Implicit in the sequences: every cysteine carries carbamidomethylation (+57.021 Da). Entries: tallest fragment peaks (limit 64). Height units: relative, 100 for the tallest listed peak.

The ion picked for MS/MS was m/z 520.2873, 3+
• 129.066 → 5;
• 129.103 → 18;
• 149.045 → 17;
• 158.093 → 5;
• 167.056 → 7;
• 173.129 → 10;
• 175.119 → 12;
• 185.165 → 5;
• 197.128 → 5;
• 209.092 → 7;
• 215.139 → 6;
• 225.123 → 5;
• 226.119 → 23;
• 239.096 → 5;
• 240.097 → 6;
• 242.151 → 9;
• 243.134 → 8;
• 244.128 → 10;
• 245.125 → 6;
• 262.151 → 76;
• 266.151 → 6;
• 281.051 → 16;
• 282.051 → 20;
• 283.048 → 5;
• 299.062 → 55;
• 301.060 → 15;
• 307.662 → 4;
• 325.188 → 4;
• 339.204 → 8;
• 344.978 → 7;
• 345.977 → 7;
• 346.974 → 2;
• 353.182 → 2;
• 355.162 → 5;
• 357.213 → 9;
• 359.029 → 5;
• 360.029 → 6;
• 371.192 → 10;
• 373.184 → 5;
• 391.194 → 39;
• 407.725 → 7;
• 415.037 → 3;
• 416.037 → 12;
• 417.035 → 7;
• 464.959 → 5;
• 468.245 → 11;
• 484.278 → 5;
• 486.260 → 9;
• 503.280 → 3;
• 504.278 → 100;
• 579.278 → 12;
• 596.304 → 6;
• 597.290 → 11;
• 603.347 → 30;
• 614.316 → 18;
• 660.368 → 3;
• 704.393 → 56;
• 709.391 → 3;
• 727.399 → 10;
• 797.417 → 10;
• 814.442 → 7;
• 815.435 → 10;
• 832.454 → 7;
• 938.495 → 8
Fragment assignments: 175.119 is y1 | 262.151 is y2 | 391.194 is y3 | 504.278 is y4 | 603.347 is y5 | 704.393 is y6 | 832.454 is y7 | 244.128 is b2 | 357.213 is b3 | 486.260 is b4 | 614.316 is b5 | 307.662 is b5++ | 727.399 is b6 | 158.093 is y1-NH3 | 245.125 is y2-NH3 | 373.184 is y3-H2O | 814.442 is y7-H2O | 815.435 is y7-NH3 | 407.725 is y7-H2O++ | 226.119 is b2-H2O | 339.204 is b3-H2O | 468.245 is b4-H2O | 596.304 is b5-H2O | 597.290 is b5-NH3 | 709.391 is b6-H2O | 938.495 is b8-H2O | 215.139 is internal LE-CO | 225.123 is internal LE-H2O | 242.151 is internal QL | 243.134 is internal LE | 353.182 is internal LEQ-H2O | 371.192 is internal LEQ | 484.278 is internal LEQL
Shortlist:
1. DKLEQLQTVLESR - 0.99
Mods: none
Formula: C66H115N19O24
Share of listed intensity explained: 65%
Taxon: Homo sapiens
Stretches of unproven order: D1-K2

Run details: Material from Homo sapiens was analysed. Protein cleavage by trypsin. How were the ions fragmented? By HCD.